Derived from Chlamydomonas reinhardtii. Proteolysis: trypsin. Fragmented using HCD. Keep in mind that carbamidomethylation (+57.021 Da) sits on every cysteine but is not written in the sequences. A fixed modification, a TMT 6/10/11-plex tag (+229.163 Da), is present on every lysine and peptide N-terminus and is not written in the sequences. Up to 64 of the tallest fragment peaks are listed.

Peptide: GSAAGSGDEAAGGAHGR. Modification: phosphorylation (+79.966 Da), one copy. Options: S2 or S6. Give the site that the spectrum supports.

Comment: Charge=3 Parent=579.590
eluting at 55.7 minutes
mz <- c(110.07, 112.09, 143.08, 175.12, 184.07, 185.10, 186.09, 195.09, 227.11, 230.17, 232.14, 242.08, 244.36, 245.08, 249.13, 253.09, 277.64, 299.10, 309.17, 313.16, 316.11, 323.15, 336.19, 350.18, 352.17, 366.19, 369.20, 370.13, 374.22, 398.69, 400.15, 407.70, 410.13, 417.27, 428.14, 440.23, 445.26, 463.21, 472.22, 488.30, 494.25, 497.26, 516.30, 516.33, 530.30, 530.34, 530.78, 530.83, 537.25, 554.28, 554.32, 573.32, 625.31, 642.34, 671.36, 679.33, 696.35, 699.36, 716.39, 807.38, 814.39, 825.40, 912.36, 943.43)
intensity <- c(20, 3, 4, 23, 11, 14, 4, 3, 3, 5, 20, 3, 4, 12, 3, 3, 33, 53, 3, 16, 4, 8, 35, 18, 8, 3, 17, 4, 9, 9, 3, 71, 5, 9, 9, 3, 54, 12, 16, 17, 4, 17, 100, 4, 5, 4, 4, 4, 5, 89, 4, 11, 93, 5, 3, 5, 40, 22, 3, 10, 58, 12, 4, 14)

The modification lies on S6, hence GSAAGS[+79.9663]GDEAAGGAHGR. There is a fit between b(3) at 445.26, b(4) at 516.30 and b(5) at 573.32 and S6, and none between b(3) at 445.26, b(4) at 516.30 and b(5) at 573.32 and S2.

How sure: firm
Matched peaks: 175.12 y(1) | 232.14 y(2) | 369.20 y(3) | 185.10 y(3)++ | 440.23 y(4) | 497.26 y(5) | 249.13 y(5)++ | 554.28 y(6) | 277.64 y(6)++ | 625.31 y(7) | 313.16 y(7)++ | 696.35 y(8) | 825.40 y(9) | 374.22 b(2) | 445.26 b(3) | 516.30 b(4) | 573.32 b(5) | 912.36 b(8) | 352.17 y(3)-NH3 | 537.25 y(6)-NH3 | 679.33 y(8)-NH3 | 807.38 y(9)-H2O | 642.34 b(6)-H3PO4 | 699.36 b(7)-H3PO4 | 814.39 b(8)-H3PO4 | 943.43 b(9)-H3PO4 | 417.27 a(3) | 488.30 a(4) | 143.08 int(AA) | 186.09 int(AGG) | 195.09 int(HG) | 245.08 int(DE) | 316.11 int(DEA) | 323.15 int(GGAH) | 110.07 imm H | 112.09 imm R-NH3 | 230.17 whole tag